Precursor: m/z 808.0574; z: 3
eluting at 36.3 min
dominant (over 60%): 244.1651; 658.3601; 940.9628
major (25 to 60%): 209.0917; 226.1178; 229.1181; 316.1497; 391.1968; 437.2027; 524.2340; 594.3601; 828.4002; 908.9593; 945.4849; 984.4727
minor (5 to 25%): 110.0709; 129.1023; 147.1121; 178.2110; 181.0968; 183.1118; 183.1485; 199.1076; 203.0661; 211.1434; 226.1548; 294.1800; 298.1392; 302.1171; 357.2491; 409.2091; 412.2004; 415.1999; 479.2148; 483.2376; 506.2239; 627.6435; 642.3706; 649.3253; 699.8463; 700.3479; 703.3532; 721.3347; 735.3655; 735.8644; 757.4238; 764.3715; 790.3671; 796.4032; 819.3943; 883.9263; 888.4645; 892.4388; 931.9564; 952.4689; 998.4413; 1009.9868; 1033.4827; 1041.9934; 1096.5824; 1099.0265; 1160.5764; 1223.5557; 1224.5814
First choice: EPLDSPQWATHSQGMVPGM(ox)LPK
P(correct): 0.98
PTMs: oxidation on M19
Formula: C106H164N28O33S2
Calculated mass: 2421.1457 Da
Error: +1.9 ppm
Bond coverage: 16 of 21
Precursor neutral mass: 2421.150 Da
Stretches of unproven order: E1-L3, S12-Q13, P17-M19
Peak labels: y1 at 147.11; y2 at 244.17; y3 at 357.25; y6 at 658.36; y7 at 757.42; y8 at 888.46; y9 at 945.48; y11 at 1160.58; y12++ at 649.33; y13++ at 699.85; y14++ at 735.37; y15++ at 828.40; y16++ at 892.44; y17++ at 940.96; y18++ at 984.47; y19++ at 1041.99; y1-H2O at 129.10; y2-H2O at 226.15; y6-CH4SO at 594.36; y11-CH4SO at 1096.58; y15-CH4SO++ at 796.40; y15-H2O++ at 819.39; y16-NH3++ at 883.93; y17-CH4SO++ at 908.96; y17-H2O++ at 931.96; y18-CH4SO++ at 952.47; y19-CH4SO++ at 1009.99; b2-H2O at 209.09; b4-H2O at 437.20; b5-H2O at 524.23; a2 at 199.11; internal PL-CO at 183.15; internal DS at 203.07; internal PL at 211.14; internal PQ at 226.12; internal LD at 229.12; internal LDS-H2O at 298.14; internal PGM(ox) at 302.12; internal LDS at 316.15; internal PQW at 412.20; internal PGM(ox)L at 415.20; internal PQWA at 483.24; internal PQWATH at 721.33; imm. H at 110.07; y13++ isotope at 700.35; y14++ isotope at 735.86

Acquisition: Sample conditions: run type: standard; material: synthetic tryptic peptide pool. Note that the data were acquired on Orbitrap Fusion ETD with HCD fragmentation. Material: synthetic peptides.